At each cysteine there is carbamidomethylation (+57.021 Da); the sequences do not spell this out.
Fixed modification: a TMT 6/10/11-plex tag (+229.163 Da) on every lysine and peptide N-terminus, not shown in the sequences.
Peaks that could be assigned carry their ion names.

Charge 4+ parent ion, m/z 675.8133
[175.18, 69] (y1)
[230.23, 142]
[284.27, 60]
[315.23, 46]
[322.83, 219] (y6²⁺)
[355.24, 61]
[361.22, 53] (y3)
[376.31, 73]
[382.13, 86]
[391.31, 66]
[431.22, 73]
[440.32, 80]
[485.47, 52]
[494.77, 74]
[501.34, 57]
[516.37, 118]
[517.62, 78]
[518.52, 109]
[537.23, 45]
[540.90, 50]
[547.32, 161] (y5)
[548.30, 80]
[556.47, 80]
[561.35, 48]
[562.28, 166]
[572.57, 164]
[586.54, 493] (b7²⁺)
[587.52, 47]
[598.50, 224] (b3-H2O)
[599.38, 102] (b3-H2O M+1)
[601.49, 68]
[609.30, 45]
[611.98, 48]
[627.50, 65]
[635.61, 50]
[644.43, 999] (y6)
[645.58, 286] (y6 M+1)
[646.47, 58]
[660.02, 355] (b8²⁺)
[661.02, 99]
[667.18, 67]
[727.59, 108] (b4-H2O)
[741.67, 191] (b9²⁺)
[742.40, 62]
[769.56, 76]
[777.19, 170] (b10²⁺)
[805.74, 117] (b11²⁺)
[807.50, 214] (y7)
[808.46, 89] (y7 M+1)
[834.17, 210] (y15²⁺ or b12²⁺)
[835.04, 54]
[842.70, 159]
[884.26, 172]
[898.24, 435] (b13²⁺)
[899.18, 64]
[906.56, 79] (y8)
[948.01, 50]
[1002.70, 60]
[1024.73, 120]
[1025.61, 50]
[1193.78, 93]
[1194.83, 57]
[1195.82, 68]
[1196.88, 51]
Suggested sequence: TREEECHFYAGGQVYPGEAS[Formyl]R
Estimated probability: 0.85
Also possible: something unlisted (prob. 0.15)
Modified residues: formylation on S20
Formula: C113[13C]4H171N32[15N]O39S
Explained intensity: 57%
Cleavages seen: 11 of 20
Source protein: Peroxiredoxin-4 (PRDX4, Q13162)
Measured neutral mass: 2699.224 Da
Order taken from the database: T1-H7, G12-Q13, G17-E18, A19-S20

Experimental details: This one is from Homo sapiens. Cleavage enzyme: trypsin. Setup: Orbitrap Fusion, HCD. Fragment m/z values are accurate only to about 0.5.